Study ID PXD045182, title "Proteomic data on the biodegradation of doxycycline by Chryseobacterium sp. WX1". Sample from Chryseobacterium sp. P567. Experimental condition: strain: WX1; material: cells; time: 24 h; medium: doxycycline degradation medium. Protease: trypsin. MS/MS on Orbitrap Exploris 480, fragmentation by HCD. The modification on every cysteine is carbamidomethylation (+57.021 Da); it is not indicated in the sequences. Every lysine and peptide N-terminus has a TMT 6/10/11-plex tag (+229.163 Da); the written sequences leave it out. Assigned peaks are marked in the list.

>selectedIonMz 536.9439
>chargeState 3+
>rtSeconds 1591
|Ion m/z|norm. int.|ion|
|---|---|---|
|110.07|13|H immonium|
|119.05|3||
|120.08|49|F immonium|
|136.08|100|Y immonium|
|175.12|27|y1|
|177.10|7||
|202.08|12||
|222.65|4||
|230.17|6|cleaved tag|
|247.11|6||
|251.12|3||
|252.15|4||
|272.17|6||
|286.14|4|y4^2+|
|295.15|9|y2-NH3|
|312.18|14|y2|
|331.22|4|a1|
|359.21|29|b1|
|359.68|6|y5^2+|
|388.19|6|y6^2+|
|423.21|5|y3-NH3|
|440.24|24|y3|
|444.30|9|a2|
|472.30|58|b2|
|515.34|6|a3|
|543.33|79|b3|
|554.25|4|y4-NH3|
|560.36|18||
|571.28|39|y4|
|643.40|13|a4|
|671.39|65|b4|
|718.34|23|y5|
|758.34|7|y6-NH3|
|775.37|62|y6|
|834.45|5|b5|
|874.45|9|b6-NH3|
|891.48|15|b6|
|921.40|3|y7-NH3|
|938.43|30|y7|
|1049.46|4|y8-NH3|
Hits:
1. EIAQYGFMQHR (near certain, 99%)
Modified residues: only the fixed ones
Formula: C69[13C]4H110N19[15N]O19S
Protein match: HTH luxR-type domain-containing protein (EU348_01135, A0A411DHK5)
Location: 443-453
Order not fixed by the main ion series: none